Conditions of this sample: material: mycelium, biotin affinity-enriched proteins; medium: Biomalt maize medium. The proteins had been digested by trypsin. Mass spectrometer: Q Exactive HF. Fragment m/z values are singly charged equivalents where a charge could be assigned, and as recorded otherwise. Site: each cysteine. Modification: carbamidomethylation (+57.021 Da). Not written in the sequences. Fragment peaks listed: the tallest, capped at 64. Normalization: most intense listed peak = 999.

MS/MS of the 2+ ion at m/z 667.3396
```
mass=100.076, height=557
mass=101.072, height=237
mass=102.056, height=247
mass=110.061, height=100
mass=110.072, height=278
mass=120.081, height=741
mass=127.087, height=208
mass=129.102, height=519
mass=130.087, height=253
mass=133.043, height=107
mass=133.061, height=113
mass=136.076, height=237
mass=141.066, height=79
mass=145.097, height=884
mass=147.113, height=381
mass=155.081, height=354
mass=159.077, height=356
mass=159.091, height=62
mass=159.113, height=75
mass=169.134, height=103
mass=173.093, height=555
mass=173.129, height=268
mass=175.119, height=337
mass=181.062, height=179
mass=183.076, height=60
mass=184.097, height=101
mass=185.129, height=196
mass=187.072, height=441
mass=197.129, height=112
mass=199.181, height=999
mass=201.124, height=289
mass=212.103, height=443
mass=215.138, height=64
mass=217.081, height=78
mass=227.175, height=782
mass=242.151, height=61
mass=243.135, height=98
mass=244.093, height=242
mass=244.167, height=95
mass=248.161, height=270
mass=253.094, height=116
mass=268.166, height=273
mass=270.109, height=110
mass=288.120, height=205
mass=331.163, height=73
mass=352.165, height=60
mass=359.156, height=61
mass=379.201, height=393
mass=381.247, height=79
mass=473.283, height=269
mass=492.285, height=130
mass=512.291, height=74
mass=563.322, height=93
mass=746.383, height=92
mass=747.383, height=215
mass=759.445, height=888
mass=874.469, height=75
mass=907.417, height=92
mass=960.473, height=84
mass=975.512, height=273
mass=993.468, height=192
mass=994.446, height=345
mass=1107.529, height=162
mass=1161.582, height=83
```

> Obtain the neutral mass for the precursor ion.
It comes to 1332.665 Da, via (m/z − 1.00728) × 2.

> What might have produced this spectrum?
ATGETDPVAIMTK (prob. 99%)

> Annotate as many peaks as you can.
102.06: immonium E
129.10: y1-H2O
130.09: y1-NH3
145.10: a2
147.11: y1
155.08: b2-H2O
173.09: b2
212.10: b3-H2O
248.16: y2
268.17: PVA internal
270.11: TGE-H2O internal
288.12: TGE internal
331.16: a4
359.16: b4
379.20: y3
381.25: PVAI internal
492.29: y4
512.29: PVAIM internal
563.32: y5
759.45: y7
874.47: y8
975.51: y9
1161.58: y11

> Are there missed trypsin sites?
Count: 0.